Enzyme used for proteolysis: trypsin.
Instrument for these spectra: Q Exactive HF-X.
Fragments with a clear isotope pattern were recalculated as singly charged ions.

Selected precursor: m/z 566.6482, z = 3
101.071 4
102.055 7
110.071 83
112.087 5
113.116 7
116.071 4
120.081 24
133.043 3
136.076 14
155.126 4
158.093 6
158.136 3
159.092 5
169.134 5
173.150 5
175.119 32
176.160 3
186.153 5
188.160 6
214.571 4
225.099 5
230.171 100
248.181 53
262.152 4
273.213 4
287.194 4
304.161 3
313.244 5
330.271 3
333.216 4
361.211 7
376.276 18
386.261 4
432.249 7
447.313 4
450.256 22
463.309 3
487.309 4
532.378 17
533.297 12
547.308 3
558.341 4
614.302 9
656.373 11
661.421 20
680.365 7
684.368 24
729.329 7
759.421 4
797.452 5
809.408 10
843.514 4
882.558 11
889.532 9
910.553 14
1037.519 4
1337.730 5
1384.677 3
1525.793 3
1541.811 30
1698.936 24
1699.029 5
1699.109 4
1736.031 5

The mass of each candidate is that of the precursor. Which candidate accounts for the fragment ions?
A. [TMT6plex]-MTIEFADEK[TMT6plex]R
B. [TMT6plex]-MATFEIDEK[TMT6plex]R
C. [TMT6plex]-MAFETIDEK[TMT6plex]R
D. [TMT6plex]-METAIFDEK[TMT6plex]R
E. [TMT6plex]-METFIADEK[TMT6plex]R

Answer: B

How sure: 99%
Peak assignments: y1 175.119 | y2 532.378 | y3 661.421 | y5 889.532 | y9 1337.730 | b1 361.211 | b2 432.249 | b3 533.297 | b4 680.365 | b5 809.408 | b7 1037.519 | y1-NH3 158.093 | y4-NH3 759.421 | a1 333.216 | imm(E) 102.055 | imm(R-NH3) 112.087 | imm(F) 120.081 | tag ion 230.171